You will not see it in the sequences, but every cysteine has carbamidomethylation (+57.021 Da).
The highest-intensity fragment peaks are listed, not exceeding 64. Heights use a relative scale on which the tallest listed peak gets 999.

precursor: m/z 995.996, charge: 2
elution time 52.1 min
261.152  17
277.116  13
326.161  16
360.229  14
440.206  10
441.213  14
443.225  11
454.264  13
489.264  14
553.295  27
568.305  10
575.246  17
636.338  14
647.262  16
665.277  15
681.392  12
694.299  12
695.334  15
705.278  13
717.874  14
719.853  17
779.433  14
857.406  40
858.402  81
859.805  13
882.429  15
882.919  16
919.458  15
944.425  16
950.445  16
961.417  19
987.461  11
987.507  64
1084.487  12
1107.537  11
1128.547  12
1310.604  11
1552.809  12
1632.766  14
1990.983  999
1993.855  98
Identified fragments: {"y3": 261.152, "y4": 360.229, "y5": 489.264, "y6": 636.338, "y10": 1084.487, "y12": 1310.604, "y13^2": 719.853, "y16^2": 882.429, "b4": 440.206, "b5": 553.295, "b6": 681.392, "b15-NH3^2": 857.406, "prec": 1990.983}
Putative peptide: INPDIKPENGYNFEVGGK - 0.90
Formula: C89H135N23O29
Explained intensity: 67%
Bond coverage: 9 of 17
Source protein: Iron complex outermembrane recepter protein (SAMN05444388_103414, A0A1M5LCE9)
Species: Flavobacterium johnsoniae
Measured neutral mass: 1989.977 Da
Order not fixed by the main ion series: I1-N2, P3-D4, P7-E8, N9-N12, G16-K18

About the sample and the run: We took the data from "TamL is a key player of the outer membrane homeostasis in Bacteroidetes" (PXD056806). The biological material was derived from Flavobacterium johnsoniae. The sample: medium: CYE medium. The protease used was trypsin. The instrument was timsTOF Pro.